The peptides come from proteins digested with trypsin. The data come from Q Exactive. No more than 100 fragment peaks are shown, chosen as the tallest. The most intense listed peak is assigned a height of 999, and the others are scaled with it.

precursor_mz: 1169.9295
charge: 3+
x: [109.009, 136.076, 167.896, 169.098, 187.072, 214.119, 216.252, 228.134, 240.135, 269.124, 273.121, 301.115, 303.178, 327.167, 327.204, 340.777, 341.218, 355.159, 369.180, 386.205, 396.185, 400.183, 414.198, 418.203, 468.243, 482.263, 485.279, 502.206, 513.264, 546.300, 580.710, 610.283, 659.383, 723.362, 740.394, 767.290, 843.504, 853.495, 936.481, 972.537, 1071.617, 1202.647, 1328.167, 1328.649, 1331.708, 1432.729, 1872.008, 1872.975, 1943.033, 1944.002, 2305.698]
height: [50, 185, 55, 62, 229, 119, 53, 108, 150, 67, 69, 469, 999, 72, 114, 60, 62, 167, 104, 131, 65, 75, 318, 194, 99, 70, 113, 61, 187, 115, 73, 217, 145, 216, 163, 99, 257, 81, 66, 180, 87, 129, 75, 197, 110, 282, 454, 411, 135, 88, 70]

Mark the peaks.
- 136.076: Imm-Y
- 169.098: internal-AP
- 187.072: internal-GE
- 214.119: internal-VN
- 228.134: internal-NL
- 240.135: internal-APA
- 273.121: a4
- 301.115: b4
- 303.178: y2
- 327.167: internal-PAAS
- 327.204: internal-IVN
- 341.218: internal-NLL
- 386.205: a5
- 396.185: b5-H2O
- 414.198: b5
- 418.203: y3
- 513.264: b6
- 546.300: y4
- 610.283: b7-NH3
- 659.383: y5
- 723.362: b8-NH3
- 740.394: b8
- 843.504: y7
- 853.495: b9
- 936.481: y17++
- 972.537: y8
- 1071.617: y9
- 1202.647: y10
- 1328.167: y25++
- 1331.708: y11
- 1432.729: y12
- 1872.008: y17
- 1943.033: y18

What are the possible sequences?
#1 GGGEIVNLLGNGSAYYAPAASLTEMVEAILKDQR (confidence 99%)

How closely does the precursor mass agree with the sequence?
Error -1.4 ppm vs. calculated m/z 1169.9311.

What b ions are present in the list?
b4, b5, b6, b8 and b9.

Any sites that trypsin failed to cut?
1; cleavage was missed after K31.

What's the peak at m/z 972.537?
The peak at m/z 972.537 is assigned to y8, which represents the last 8 residues (EAILKDQR), charge 1+.